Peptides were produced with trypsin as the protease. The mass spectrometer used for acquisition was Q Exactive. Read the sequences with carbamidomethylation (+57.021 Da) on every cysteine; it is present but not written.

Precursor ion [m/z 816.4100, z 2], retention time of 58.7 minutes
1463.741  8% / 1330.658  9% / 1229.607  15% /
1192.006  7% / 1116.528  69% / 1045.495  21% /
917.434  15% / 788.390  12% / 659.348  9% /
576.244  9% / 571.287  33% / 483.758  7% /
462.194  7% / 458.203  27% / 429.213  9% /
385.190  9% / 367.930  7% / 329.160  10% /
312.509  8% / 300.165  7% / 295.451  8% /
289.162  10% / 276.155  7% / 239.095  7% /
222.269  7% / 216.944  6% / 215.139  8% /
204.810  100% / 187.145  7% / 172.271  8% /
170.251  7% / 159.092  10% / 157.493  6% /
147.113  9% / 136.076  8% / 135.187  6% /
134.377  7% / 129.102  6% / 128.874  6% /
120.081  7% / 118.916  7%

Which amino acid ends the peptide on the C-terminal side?
Residue: arginine (R).

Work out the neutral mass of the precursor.
It is 1630.805 Da, since (m/z − 1.00728) × 2 gives that value.

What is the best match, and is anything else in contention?
* IGMTLAQEEELQNR, 0.99

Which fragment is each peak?
1116.528 y9, 1045.495 y8, 917.434 y7, 1229.607 y10, 788.390 y6, 289.162 y2, 659.348 y5, 385.190 b4-18, 1330.658 y11